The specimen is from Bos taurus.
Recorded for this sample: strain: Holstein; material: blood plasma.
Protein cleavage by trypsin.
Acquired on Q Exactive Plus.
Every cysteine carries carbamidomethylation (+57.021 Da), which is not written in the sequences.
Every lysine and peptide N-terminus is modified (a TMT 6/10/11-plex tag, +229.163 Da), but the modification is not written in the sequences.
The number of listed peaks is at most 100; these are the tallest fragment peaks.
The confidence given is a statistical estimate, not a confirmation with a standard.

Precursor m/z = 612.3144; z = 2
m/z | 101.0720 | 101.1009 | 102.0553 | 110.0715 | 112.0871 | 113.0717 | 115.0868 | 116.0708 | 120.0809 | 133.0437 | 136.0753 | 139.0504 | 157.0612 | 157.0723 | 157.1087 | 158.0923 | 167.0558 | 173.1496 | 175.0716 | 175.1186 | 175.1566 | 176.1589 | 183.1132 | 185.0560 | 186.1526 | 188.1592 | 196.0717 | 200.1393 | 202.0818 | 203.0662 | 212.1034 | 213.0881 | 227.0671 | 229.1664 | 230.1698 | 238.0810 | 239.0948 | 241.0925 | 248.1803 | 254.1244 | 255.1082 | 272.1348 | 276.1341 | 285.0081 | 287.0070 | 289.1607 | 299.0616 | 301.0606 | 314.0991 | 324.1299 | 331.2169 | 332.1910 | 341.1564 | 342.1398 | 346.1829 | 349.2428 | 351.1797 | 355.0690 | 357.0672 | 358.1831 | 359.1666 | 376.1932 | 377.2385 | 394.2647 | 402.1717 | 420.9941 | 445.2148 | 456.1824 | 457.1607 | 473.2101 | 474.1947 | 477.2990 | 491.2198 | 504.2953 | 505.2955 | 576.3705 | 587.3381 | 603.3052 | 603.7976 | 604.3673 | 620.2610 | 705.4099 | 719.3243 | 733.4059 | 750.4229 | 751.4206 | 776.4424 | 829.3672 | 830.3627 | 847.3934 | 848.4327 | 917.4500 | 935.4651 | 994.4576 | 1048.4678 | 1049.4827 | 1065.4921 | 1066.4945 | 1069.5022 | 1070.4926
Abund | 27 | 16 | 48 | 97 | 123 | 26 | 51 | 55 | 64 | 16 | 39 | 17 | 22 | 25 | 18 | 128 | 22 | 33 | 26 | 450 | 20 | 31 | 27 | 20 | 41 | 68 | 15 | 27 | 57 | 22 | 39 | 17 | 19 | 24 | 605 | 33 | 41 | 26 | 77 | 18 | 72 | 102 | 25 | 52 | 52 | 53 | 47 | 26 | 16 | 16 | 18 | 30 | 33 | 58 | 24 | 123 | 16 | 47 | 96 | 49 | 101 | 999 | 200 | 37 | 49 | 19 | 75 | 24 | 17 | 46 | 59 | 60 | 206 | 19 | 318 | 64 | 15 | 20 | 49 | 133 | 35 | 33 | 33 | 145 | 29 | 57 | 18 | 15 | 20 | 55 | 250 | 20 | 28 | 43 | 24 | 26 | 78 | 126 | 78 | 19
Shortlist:
* FQVEN[+0.9840]SNR, probability 99%
Modifications: deamidation on N5
Molecular formula: C49[13C]4H83N14[15N]O18
Monoisotopic mass: 1222.6145 Da
Error: -0.2 ppm
Order not fixed by the main ion series: none
Fragment matches: 175.12 is y1+, 289.16 is y2+, 376.19 is y3+, 491.22 is y4+, 620.26 is y5+, 719.32 is y6+, 847.39 is y7+, 377.24 is b1+, 505.30 is b2+, 604.37 is b3+, 733.41 is b4+, 848.43 is b5+, 935.47 is b6+, 157.11 is y1-H2O+, 158.09 is y1-NH3+, 272.13 is y2-NH3+, 358.18 is y3-H2O+, 359.17 is y3-NH3+, 473.21 is y4-H2O+, 474.19 is y4-NH3+, 830.36 is y7-NH3+, 587.34 is b3-NH3+, 917.45 is b6-H2O+, 349.24 is a1+, 477.30 is a2+, 576.37 is a3+, 705.41 is a4+, 603.31 is p-H2O++, 603.80 is p-NH3++, 175.07 is internal N[+0.9840]S-CO, 185.06 is internal N[+0.9840]S-H2O, 202.08 is internal SN, 203.07 is internal N[+0.9840]S, 101.07 is imm. Q, 102.06 is imm. E, 112.09 is imm. R-NH3, 120.08 is imm. F, 230.17 is tag ion